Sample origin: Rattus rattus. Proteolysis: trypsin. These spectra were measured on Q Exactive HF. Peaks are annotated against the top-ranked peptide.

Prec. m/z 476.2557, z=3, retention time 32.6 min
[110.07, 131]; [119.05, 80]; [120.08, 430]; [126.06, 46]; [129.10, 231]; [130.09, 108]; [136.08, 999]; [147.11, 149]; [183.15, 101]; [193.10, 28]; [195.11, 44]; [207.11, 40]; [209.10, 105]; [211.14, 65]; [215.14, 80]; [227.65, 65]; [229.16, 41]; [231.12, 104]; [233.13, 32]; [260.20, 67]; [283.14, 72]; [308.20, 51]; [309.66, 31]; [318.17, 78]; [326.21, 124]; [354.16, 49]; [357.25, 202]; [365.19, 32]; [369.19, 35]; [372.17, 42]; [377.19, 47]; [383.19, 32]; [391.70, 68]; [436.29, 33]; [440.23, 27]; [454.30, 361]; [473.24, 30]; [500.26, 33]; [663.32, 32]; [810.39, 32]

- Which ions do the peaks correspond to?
  110.07 = Imm-H, 120.08 = Imm-F, 129.10 = y1-18, 130.09 = y1-17, 136.08 = Imm-Y, 147.11 = y1, 183.15 = internal PL-28, 195.11 = internal PP, 209.10 = internal HA, 211.14 = internal PL, 227.65 = y4^2, 260.20 = y2, 308.20 = internal PPL, 357.25 = y3, 372.17 = internal HAY, 436.29 = y4-18, 454.30 = y4, 500.26 = b4, 663.32 = b5, 810.39 = b6

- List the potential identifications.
  1. YKHAYFYPPLK - near certain